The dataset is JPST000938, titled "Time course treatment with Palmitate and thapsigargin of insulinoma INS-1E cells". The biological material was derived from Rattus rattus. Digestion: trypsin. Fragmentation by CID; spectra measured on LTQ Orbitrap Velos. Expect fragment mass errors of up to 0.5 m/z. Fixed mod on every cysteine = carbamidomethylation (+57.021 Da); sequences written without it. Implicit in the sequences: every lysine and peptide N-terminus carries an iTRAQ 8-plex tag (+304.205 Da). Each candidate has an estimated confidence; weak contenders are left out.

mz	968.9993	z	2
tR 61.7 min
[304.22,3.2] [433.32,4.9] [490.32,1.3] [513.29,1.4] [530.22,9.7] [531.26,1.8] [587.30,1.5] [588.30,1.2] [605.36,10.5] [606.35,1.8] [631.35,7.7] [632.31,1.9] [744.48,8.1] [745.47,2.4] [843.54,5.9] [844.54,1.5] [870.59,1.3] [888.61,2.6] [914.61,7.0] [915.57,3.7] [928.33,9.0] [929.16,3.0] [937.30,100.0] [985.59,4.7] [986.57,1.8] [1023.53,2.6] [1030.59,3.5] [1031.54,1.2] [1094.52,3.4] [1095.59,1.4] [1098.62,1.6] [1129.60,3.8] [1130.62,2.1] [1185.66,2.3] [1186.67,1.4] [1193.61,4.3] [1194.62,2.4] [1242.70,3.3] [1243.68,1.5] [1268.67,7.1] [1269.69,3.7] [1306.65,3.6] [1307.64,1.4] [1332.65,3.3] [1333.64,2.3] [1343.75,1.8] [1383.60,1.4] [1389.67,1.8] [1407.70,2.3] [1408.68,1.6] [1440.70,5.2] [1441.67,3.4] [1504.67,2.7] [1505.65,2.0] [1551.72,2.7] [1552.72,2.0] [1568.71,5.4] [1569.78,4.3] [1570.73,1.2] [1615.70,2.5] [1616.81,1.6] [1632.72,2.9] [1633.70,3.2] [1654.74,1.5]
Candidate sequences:
- QGDM(ox)SLAAVLTPEER (prob. 0.99)
Mods: oxidation on M4
Precursor error: -2.0 ppm
Share of listed intensity explained: 35%
Cleavages seen: 9 of 14
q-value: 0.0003
Protein match: RCG25289 (Epm2aip1, A6I3J2)
Position in protein: 83-97
Measured neutral mass: 1935.984 Da
Order not fixed by the main ion series: Q1-D3, S5-L6, P12-E13, E14-R15
Fragment annotation:
605.36  b3
530.22  y4
744.48  y6
631.35  y5
914.61  y8
843.54  y7
985.59  y9
1193.61  b9
915.57  y8 isotope
1306.65  b10
1094.52  b8
1332.65  y12
1633.70  b13
304.22  y2
1023.53  b7
745.47  y6 isotope
1194.62  b9 isotope
1333.64  y12 isotope
1185.66  y11
1407.70  b11
632.31  y5 isotope
531.26  y4 isotope
606.35  b3 isotope
986.57  y9 isotope
1408.68  b11 isotope
844.54  y7 isotope
1307.64  b10 isotope
1095.59  b8 isotope
1186.67  y11 isotope